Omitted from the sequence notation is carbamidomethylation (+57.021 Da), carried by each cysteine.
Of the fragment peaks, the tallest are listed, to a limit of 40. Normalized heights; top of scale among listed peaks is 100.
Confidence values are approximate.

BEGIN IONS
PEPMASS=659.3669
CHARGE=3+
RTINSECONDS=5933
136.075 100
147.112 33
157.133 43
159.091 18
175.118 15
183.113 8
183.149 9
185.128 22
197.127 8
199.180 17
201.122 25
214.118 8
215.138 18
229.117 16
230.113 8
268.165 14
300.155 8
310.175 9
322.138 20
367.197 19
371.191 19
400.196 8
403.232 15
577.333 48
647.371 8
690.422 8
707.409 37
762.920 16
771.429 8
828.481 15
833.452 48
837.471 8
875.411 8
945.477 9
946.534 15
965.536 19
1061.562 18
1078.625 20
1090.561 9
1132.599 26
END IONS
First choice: TGYIQPDREIIIPLGYK
How sure: 99%
Alternatives: none in contention
Modified residues: none
Elemental formula: C92H146N22O26
Precursor error: +0.5 ppm
Share of listed intensity explained: 40%
Species: Mytilus edulis
Observed mass: 1975.079 Da
Order not shown by the fragments: T1-Y3, P6-I11, P13-L14
Peaks accounted for: 136.075 Imm-Y | 147.112 y1 | 268.165 internal PLG | 310.175 y2 | 322.138 b3 | 367.197 y3 | 577.333 y5 | 690.422 y6 | 707.409 y12++ | 762.920 y13-NH3++ | 771.429 y13++

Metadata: Biological source: Mytilus edulis. Conditions of this sample: material: digestive gland mitochondria; extract: phosphoprotein enrichment; treatment: normoxic control. Peptides were produced with trypsin as the protease. Analysis was carried out on Q Exactive.